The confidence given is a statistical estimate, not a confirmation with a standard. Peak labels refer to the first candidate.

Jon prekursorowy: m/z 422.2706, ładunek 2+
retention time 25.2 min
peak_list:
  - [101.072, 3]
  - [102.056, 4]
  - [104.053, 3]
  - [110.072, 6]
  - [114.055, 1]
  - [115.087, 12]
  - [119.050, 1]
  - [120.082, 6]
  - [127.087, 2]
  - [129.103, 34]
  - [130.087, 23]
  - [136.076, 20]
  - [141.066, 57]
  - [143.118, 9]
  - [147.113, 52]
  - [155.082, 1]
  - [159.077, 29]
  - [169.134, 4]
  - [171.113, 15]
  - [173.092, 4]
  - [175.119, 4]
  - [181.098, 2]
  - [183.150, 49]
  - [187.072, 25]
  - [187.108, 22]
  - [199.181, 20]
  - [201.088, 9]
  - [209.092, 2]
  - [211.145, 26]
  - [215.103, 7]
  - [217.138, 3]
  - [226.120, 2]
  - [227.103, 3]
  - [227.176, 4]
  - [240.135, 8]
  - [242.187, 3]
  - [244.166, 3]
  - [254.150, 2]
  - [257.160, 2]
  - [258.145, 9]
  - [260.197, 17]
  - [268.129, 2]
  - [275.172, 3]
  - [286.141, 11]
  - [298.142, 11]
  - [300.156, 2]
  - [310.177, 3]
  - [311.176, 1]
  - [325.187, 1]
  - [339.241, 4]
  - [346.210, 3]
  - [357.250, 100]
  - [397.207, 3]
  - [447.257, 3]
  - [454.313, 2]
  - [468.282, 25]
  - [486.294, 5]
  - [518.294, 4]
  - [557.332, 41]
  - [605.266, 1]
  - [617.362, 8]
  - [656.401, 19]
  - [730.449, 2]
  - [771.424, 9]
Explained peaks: imm Q 101.072 | y1-H2O 129.103 | y1-NH3 130.087 | y1 147.113 | a2 199.181 | b2 227.176 | y2-H2O 257.160 | y2-NH3 258.145 | y2 275.172 | y3 346.210 | y4 447.257 | y5 518.294 | y6 617.362 | y7 730.449
Top candidate: LIVATAQK
Assignment confidence: very high, 99%
Formula: C38H70N10O11
Explained intensity: 22%
Bond coverage: 7 of 7
Observed mass: 842.527 Da
Apparently also in the isolation window: ADVAEPIK, charge 2, m/z 421.74; its peaks: b2 187.072 | y2 260.197 | b3 286.141 | y3 357.250 | y4 486.294 | y5 557.332 | y6 656.401 | y7 771.424

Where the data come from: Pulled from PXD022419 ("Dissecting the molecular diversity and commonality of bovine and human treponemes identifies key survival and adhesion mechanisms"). Experimental condition: material: cell pellet. Digestion of the proteins employed trypsin. Acquisition instrument: Q Exactive.